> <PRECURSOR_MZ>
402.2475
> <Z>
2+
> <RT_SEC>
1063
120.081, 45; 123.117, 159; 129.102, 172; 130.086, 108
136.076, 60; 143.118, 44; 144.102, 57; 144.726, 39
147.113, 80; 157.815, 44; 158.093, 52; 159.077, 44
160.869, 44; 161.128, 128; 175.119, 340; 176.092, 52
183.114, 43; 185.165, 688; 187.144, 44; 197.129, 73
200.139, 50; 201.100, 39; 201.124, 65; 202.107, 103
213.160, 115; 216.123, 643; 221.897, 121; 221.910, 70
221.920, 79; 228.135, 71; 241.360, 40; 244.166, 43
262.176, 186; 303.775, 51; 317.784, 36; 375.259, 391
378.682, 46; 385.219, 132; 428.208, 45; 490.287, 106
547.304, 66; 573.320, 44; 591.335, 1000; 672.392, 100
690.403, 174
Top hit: LVTLETK, probability 0.45 / IVTLETK, probability 0.45
Matched peaks (top candidate): 129.102: y1-H2O | 130.086: y1-NH3 | 147.113: y1 | 185.165: a2 | 213.160: b2 | 490.287: y4 | 573.320: y5-H2O | 591.335: y5 | 672.392: y6-H2O | 690.403: y6

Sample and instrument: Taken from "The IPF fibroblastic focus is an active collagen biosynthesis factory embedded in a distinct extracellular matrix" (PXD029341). The sample analysed here came from Homo sapiens. The sample: material: lung tissue, laser capture microdissected; clinical group: idiopathic pulmonary fibrosis. The proteins were cleaved with trypsin. Spectra from Q Exactive HF, fragmentation method HCD.